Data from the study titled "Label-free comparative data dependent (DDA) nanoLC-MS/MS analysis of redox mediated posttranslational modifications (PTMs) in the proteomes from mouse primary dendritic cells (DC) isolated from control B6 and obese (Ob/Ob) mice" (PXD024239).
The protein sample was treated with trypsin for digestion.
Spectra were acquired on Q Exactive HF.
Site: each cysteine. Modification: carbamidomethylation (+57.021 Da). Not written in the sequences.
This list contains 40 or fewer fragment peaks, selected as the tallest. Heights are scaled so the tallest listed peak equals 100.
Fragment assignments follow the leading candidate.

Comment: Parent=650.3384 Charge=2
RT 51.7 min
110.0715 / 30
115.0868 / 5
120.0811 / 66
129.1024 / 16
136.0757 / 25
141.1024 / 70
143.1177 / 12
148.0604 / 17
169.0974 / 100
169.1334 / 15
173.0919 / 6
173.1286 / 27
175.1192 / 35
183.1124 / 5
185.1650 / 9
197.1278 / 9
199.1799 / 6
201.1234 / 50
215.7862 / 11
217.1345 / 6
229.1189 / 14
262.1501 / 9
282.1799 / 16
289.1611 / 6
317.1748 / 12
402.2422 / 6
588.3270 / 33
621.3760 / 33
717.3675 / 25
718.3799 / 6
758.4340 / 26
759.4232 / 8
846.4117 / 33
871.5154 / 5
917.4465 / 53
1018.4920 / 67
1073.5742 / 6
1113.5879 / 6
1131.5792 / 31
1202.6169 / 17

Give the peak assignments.
141.1024 is a(2); 169.0974 is b(2); 173.0919 is internal TA; 175.1192 is y(1); 282.1799 is b(3); 289.1611 is y(3); 402.2422 is y(4); 588.3270 is y(5); 717.3675 is y(6); 846.4117 is y(7); 917.4465 is y(8); 1018.4920 is y(9); 1131.5792 is y(10); 1202.6169 is y(11)

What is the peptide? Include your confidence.
PALTAEEWLGGR (confidence 99%)

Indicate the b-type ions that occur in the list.
b2 and b3.